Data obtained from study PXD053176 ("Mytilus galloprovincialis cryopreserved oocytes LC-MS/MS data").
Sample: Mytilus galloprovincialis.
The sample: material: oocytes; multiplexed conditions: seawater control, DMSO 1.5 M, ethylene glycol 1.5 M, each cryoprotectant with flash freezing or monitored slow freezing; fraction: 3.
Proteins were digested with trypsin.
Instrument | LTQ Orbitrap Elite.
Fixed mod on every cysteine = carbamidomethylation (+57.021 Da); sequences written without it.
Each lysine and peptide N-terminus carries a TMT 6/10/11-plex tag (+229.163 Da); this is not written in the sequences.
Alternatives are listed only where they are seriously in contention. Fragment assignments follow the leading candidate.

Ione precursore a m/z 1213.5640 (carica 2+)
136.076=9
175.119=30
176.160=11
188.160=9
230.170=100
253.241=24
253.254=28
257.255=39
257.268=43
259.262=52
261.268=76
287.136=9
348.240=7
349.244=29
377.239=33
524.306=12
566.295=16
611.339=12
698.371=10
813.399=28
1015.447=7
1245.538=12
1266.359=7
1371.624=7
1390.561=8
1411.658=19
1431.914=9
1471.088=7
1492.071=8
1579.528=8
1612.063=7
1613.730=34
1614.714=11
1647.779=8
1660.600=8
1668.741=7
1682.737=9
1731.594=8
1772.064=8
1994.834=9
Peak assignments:
- y1, 175.119
- y4, 566.295
- y12, 1411.658
- y14, 1613.730
- b1, 377.239
- b2, 524.306
- b3, 611.339
- b4, 698.371
- b5, 813.399
- b7, 1015.447
- b9, 1245.538
- y2-NH3, 287.136
- a1, 349.244
- imm Y, 136.076
- whole tag, 230.170
Peptide: FFSSN[+0.9840]SDTEQTSLGEYVER
Assignment confidence: very high, 99%
Lower-ranked matches: n/a
Chemical formula: C102[13C]4H157N24[15N]O40
Theoretical neutral mass: 2425.1124 Da
Backbone bonds with an ion: 9 of 18
Protein: Heat shock protein 90kDa beta (MGAL_10B072105, A0A8B6BR27)
Residues: 520-538
Species: Mytilus galloprovincialis